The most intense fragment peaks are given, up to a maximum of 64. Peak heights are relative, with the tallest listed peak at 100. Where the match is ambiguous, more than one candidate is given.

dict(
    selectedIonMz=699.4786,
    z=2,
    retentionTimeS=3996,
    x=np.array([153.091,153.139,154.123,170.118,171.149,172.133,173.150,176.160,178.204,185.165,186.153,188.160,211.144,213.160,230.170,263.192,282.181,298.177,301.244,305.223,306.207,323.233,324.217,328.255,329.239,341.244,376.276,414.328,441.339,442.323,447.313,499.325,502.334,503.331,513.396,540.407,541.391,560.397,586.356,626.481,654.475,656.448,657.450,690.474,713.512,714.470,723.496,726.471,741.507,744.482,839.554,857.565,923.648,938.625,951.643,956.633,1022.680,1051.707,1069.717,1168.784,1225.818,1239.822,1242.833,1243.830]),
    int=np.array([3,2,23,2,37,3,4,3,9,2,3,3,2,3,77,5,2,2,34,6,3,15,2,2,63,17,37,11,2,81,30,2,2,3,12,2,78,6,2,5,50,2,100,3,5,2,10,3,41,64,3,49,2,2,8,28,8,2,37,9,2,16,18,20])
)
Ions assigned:
376.276	y1 +K[+229.1629]
447.313	y2 +A
560.397	y3 +L
657.450	y4 +P
744.482	y5 +S
857.565	y6 +L
956.633	y7 +V
1069.717	y8 +L
329.239	b1 +[+229.1629]-V
442.323	b2 +L
541.391	b3 +V
654.475	b4 +L
741.507	b5 +S
951.643	b7 +PL
1022.680	b8 +A
726.471	y5-H2O
839.554	y6-H2O
938.625	y7-H2O
1051.707	y8-H2O
723.496	b5-H2O
301.244	a1
414.328	a2
513.396	a3
626.481	a4
713.512	a5
923.648	a7
690.474	parent-H2O²⁺
185.165	internal LV-CO
211.144	internal PL
213.160	internal LV
282.181	internal PLA
298.177	internal LSP
230.170	tag ion
Rank 1: [+229.1629]-VLVLSPLAK[+229.1629], 0.99
PTMs: a TMT 6/10/11-plex tag on the N-terminus and a TMT 6/10/11-plex tag on K9; Elemental formula: C61[13C]8H122N12[15N]2O15; Intensity explained: 79%; Bonds covered: 8 of 8; Measured neutral mass: 1396.943 Da; Specificity: one end was not made by the enzyme; Residues whose order the peaks leave open: none

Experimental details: Taxon: Mus musculus. Sample details: run type: fraction series; material: liver; genotype: Hlcs floxed; time: 24 h fasted; tmt mix: eGFP-injected control and iCre-injected Hlcs liver knockout; fraction: 24. The digest was prepared with trypsin. For these measurements the instrument was Orbitrap Fusion Lumos and fragmentation was done by HCD.